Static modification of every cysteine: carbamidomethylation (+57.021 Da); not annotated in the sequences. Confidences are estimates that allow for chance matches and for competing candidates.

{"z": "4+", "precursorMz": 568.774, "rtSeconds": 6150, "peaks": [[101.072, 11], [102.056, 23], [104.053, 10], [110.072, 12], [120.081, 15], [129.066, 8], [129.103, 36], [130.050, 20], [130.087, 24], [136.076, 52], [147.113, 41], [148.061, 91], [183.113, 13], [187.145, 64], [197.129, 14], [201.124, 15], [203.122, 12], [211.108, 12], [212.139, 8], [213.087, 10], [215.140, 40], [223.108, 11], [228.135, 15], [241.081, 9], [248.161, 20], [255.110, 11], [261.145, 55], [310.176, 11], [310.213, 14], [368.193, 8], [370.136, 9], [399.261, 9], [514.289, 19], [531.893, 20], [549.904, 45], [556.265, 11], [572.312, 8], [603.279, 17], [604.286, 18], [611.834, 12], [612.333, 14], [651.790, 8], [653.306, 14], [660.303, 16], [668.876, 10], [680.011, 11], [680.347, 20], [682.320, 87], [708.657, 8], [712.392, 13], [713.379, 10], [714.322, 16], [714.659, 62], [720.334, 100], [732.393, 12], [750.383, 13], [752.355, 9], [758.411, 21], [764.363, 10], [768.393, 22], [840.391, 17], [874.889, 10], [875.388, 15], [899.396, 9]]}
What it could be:
#1 INSFELDRADRDPSNMYTK (probable)
Chemical formula: C96H150N28O34S
Intensity explained: 36%
Bonds covered: 8 of 18
Source protein: UDP-N-acetylglucosamine transferase subunit ALG14 (ALG14, Q96F25)
Location: 81-99
Species: Homo sapiens
Order not shown by the fragments: E5-D10, R11-D12, P13-Y17
Ions assigned: imm E = 102.056; imm M = 104.053; imm F = 120.081; y1-H2O = 129.103; y1-NH3 = 130.087; imm Y = 136.076; y1 = 147.113; b2-NH3 = 211.108; b2 = 228.135; y2 = 248.161; y9(2+) = 556.265; y15(3+) = 604.286; y16(3+) = 653.306; y17(3+) = 682.320; y18(3+) = 720.334; y7 = 840.391

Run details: The sample was sourced from Homo sapiens. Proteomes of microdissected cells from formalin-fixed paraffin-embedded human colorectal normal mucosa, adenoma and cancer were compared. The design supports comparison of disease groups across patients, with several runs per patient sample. Conditions of this sample: material: colorectal tissue, microdissected cells (FFPE); clinical group: adenoma. Enzyme: trypsin. Fragmented by HCD.